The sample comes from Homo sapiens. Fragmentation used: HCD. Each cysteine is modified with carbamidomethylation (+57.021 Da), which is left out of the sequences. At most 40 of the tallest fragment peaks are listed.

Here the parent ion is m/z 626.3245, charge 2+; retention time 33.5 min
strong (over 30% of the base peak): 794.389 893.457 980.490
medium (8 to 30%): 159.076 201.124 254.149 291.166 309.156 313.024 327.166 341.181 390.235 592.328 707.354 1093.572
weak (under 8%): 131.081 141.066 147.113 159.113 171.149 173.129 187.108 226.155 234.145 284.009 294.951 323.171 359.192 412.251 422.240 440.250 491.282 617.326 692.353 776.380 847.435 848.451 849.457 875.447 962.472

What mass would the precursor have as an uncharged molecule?
1250.634 Da [(m/z − 1.00728) × 2].

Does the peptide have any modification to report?
None to report.

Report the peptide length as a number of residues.
13 residues in total.

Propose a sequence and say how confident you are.
GTLSVSDTTVGSK [0.99]

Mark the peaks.
- 131.081: a(2)
- 141.066: b(2)-H2O
- 147.113: y(1)
- 159.076: b(2)
- 159.113: internal-SV-CO
- 173.129: internal-LS-CO
- 187.108: internal-SV
- 201.124: internal-LS
- 234.145: y(2)
- 254.149: b(3)-H2O
- 291.166: y(3)
- 341.181: b(4)-H2O
- 359.192: b(4)
- 390.235: y(4)
- 440.250: b(5)-H2O
- 491.282: y(5)
- 592.328: y(6)
- 707.354: y(7)
- 776.380: y(8)-H2O
- 794.389: y(8)
- 875.447: y(9)-H2O
- 893.457: y(9)
- 962.472: y(10)-H2O
- 980.490: y(10)
- 1093.572: y(11)

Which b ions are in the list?
b2 and b4.